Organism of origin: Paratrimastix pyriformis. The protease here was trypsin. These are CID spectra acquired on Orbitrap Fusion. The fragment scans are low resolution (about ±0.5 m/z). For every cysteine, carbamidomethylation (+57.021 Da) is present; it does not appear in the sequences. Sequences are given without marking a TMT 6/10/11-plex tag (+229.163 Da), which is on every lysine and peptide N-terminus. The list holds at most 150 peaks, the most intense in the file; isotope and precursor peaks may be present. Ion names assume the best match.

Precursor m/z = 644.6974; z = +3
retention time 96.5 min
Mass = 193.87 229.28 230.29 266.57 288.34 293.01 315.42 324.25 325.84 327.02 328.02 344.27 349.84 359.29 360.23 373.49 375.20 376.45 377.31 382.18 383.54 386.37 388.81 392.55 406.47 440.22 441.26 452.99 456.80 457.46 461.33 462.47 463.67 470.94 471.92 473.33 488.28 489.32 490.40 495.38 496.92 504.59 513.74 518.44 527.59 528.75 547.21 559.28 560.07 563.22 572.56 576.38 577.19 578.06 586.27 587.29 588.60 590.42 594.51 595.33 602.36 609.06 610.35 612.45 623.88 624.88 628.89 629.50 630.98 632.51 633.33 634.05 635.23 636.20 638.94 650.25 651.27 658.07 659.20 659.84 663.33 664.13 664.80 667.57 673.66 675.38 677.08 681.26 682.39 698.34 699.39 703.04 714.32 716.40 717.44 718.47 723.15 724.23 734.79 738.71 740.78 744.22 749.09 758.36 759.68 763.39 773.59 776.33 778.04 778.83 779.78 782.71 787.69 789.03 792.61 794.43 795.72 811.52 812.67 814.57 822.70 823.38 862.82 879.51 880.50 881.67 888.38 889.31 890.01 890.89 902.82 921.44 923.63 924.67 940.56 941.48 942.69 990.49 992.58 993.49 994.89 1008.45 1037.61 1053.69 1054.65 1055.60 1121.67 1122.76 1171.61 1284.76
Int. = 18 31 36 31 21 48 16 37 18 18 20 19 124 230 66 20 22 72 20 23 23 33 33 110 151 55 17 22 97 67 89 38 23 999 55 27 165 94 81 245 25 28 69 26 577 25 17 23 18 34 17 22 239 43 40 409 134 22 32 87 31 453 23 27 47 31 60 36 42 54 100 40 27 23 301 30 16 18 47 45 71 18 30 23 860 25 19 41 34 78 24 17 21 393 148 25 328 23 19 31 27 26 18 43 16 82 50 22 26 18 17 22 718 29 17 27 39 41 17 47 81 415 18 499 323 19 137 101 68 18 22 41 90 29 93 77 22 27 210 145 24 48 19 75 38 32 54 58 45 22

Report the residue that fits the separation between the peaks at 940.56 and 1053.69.
That is a gap of 113.13, so it matches leucine or isoleucine (L/I) (residue mass 113.08).

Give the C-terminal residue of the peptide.
Arginine (R).

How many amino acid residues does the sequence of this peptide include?
The peptide has 15 residues.

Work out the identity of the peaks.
[(349.84, "b5 2+"), (359.29, "y3"), (360.23, "y3 13C"), (386.37, "b1"), (406.47, "b6 2+"), (470.94, "b7 2+"), (488.28, "y4"), (527.59, "b8 2+"), (587.29, "y5"), (609.06, "b9 2+"), (638.94, "precursor-H2O 3+"), (673.66, "b10 2+"), (716.40, "y6"), (717.44, "y6 13C"), (723.15, "b11 2+"), (787.69, "b12 2+"), (811.52, "b6"), (812.67, "b6 13C"), (823.38, "b13 2+"), (879.51, "y7 or b14 2+"), (940.56, "b7"), (992.58, "y8"), (993.49, "y8 13C"), (1053.69, "b8"), (1054.65, "b8 13C"), (1121.67, "y9")]

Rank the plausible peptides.
RAPGSLELYEVEAIR (prob. 99%)